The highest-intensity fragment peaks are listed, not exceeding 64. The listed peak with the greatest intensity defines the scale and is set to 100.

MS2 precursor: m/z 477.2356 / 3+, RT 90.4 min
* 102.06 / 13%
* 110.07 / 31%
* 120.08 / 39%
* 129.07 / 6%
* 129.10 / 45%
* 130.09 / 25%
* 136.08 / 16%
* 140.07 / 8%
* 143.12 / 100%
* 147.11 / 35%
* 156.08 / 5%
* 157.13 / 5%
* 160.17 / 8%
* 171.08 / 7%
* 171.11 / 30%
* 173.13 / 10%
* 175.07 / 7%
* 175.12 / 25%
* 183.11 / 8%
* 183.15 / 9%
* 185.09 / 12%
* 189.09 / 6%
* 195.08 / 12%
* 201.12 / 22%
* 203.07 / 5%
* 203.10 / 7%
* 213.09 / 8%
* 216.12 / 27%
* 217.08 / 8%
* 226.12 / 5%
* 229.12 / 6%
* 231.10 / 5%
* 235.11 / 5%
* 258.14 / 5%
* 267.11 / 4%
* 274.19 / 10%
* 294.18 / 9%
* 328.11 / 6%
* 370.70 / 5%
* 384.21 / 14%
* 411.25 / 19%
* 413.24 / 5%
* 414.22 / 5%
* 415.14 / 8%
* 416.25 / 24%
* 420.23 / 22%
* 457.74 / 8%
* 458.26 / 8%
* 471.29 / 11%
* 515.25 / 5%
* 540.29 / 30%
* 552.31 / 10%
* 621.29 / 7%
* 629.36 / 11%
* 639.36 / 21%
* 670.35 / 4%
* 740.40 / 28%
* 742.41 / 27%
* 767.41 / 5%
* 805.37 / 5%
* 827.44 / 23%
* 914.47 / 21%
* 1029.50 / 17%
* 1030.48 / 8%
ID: AVETDSSTVEHVR [near certain, 99%]
Formula: C58H96N18O24; Calculated monoisotopic mass: 1428.6845 Da; Precursor mass error: +0.3 ppm; Matched intensity: 53%; Cleavages seen: 10 of 12; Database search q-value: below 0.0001; Protein: Cytoplasmic FMR1-interacting protein 2 isoform X1 (cyfip2, A0AC58H592); Position in protein: 1227-1239; Measured neutral mass: 1428.685 Da
Annotation: a2 143.12 | imm H 110.07 | b2 171.11 | y4 540.29 | y6 740.40 | y1 175.12 | y7 827.44 | internal TV 201.12 | y5 639.36 | y8 914.47 | y3 411.25 | y9 1029.50 | imm E 102.06 | internal TV-CO 173.13 | y2 274.19 | y8^2 457.74 | internal TD 217.08 | internal TV-H2O 183.11 | internal ET-H2O 213.09 | y11-H2O^2 621.29 | internal ST-H2O 171.08 | internal SS 175.07 | internal ET-CO 203.10 | internal ST 189.09 | internal VE 229.12 | y7^2 414.22 | internal DS 203.07 | y9^2 515.25 | y6^2 370.70 | internal ET 231.10 | internal EH 267.11

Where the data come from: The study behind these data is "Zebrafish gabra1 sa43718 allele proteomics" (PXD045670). The sample was taken from Danio rerio. Sample conditions: material: whole brain homogenate. The protease here was trypsin. Note that the instrument was Q Exactive.